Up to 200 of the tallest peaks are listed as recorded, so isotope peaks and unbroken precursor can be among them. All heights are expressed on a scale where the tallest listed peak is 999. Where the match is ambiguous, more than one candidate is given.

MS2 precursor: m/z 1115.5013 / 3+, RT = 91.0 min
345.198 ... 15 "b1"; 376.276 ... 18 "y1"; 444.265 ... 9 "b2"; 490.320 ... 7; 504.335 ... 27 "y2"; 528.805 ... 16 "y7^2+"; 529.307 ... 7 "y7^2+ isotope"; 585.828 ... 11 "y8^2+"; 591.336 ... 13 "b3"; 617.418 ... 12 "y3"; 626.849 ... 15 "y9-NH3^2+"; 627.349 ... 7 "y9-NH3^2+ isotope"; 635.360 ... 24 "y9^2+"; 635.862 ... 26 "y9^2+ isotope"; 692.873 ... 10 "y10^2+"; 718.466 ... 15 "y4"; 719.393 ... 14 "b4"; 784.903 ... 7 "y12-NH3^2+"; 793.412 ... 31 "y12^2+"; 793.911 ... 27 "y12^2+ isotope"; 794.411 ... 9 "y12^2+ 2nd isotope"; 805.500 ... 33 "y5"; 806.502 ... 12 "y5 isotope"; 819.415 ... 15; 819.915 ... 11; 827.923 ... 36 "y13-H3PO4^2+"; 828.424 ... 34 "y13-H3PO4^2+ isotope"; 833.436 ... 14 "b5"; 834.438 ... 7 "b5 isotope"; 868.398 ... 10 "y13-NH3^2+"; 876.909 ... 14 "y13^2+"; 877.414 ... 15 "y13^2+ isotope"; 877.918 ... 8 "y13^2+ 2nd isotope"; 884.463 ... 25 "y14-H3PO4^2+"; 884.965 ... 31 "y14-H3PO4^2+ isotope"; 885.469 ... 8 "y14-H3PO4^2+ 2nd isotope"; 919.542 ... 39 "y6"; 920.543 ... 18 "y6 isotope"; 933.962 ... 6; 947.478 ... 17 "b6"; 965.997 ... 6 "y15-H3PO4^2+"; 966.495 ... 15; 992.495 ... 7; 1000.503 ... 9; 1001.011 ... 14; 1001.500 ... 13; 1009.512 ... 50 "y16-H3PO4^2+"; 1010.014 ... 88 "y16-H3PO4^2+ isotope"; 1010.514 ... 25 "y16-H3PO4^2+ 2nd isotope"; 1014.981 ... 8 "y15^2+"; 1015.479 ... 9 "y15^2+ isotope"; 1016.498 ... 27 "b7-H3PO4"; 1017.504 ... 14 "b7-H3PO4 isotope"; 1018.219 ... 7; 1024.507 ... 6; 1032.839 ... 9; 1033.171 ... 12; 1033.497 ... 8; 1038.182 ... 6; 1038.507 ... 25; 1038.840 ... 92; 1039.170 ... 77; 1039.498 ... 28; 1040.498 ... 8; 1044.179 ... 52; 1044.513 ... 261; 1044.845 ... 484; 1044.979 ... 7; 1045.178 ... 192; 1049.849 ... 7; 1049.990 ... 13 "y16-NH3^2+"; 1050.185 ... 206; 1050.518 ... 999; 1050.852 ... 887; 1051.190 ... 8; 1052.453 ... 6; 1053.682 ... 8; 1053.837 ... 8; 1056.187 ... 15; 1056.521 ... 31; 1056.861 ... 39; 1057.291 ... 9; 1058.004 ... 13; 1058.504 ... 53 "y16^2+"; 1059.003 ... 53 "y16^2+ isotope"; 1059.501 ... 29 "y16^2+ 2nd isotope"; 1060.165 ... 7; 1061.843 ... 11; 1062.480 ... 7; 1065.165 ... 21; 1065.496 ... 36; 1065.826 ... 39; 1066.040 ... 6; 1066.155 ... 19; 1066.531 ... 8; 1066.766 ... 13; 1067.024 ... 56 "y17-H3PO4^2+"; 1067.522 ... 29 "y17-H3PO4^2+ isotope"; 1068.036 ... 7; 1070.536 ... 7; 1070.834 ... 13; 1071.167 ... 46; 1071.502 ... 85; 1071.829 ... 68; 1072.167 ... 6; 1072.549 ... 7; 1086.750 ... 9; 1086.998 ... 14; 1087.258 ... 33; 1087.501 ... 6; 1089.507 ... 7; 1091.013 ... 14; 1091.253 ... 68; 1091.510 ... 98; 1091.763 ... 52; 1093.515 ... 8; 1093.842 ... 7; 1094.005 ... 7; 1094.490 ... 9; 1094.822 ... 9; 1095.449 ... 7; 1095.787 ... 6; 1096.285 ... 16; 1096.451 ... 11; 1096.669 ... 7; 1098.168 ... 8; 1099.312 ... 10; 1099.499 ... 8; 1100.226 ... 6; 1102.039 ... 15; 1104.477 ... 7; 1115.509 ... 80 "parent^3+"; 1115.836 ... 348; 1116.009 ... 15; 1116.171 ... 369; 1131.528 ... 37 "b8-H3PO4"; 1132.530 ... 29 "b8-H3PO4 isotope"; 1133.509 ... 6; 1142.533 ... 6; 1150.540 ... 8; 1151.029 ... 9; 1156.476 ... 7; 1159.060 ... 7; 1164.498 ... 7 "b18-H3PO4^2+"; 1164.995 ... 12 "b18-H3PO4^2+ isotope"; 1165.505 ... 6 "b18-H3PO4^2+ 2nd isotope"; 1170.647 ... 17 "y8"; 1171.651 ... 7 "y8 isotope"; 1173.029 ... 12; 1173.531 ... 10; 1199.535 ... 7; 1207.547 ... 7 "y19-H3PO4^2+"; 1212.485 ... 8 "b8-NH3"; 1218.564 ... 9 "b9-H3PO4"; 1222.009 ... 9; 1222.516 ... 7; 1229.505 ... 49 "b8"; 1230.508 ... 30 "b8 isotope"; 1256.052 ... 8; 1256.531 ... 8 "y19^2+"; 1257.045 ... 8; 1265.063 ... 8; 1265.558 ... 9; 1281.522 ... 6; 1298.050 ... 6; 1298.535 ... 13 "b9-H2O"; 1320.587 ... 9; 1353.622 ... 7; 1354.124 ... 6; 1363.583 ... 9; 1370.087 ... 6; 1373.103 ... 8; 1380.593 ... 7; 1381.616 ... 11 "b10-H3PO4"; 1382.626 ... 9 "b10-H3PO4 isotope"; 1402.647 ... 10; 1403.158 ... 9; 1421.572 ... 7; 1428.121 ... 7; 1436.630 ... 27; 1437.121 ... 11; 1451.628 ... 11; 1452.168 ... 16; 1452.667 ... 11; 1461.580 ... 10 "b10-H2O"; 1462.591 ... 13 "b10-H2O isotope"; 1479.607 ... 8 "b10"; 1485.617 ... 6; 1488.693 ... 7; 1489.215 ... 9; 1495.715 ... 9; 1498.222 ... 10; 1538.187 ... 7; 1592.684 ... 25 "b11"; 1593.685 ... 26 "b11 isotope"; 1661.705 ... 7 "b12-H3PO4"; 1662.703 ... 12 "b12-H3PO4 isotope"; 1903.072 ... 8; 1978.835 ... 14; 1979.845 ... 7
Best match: [TMT6plex]-DVFQNNS[Phospho]DSYIS[Phospho]SNDVNHNSTIQK[TMT6plex]
Assignment confidence: medium
Could also be: [TMT6plex]-DVFQNNS[Phospho]DSYISS[Phospho]NDVNHNSTIQK[TMT6plex] (very low)
The fragments leave the site open.
Species: Plasmodium falciparum
Neutral mass: 3343.482 Da

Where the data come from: Species sampled: Plasmodium falciparum 3D7. Protease used: trypsin. Instrument: Orbitrap Eclipse; fragmentation: CID.